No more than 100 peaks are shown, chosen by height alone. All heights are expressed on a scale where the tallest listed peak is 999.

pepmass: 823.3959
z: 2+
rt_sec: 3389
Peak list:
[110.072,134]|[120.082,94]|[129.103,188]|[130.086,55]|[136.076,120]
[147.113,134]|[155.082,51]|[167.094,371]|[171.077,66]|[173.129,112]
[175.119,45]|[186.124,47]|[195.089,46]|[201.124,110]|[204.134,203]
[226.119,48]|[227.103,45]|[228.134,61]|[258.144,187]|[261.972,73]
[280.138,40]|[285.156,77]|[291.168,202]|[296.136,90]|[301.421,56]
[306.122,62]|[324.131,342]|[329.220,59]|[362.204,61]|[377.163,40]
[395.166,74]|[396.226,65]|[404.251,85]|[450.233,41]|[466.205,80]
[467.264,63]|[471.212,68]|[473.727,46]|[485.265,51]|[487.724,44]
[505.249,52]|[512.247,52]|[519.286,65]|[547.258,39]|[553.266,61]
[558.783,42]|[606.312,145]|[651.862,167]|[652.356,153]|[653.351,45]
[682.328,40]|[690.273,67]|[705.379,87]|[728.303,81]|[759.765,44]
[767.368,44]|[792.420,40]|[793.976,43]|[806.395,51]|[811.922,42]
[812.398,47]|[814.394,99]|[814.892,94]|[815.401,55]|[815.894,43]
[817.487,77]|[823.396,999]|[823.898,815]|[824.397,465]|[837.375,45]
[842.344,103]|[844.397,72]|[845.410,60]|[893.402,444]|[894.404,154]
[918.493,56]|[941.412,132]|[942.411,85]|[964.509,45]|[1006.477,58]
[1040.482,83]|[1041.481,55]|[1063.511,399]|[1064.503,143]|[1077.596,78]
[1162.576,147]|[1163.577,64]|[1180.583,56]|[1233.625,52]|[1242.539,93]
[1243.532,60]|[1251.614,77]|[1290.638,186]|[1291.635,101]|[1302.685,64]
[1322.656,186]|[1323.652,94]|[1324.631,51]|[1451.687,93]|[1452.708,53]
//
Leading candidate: H[+57.0215]EAAFDNVVSDLSGK
Estimated probability: 75%
Alternative assignments: [+57.0215]-HEAAFDNVVSDLSGK (prob. 10%)
Protein match: Receptor expression-enhancing protein (zgc:101744, B0S784)
Protein positions: 148-162
Neutral mass: 1644.777 Da
Annotation for the leading candidate: 110.072 is Imm-H; 120.082 is Imm-F; 129.103 is y1-H2O; 130.086 is y1-NH3; 147.113 is y1; 167.094 is a1; 173.129 is int LS-CO; 186.124 is y2-H2O; 201.124 is int LS; 204.134 is y2; 258.144 is int LSG; 291.168 is y3; 296.136 is a2; 306.122 is b2-H2O; 324.131 is b2; 377.163 is b3-H2O; 395.166 is b3; 404.251 is y4; 466.205 is b4; 471.212 is b8++; 519.286 is y5; 606.312 is y6; 705.379 is y7; 728.303 is b6; 814.394 is parent-H2O++; 814.892 is parent-H2O++ isotope; 815.401 is parent-H2O++ 2nd isotope; 823.396 is parent++; 823.898 is parent++ isotope; 824.397 is parent++ 2nd isotope; 842.344 is b7; 918.493 is y9; 941.412 is b8; 942.411 is b8 isotope; 1040.482 is b9; 1041.481 is b9 isotope; 1162.576 is y11-H2O; 1163.577 is y11-H2O isotope; 1180.583 is y11; 1233.625 is y12-H2O; 1242.539 is b11; 1243.532 is b11 isotope; 1251.614 is y12; 1322.656 is y13; 1323.652 is y13 isotope; 1451.687 is y14

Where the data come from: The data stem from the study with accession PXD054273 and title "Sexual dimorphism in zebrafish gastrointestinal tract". Sample species: Danio rerio. Sample conditions: material: gastrointestinal tract. Protein cleavage by trypsin. Spectra from Q Exactive HF, fragmentation method HCD.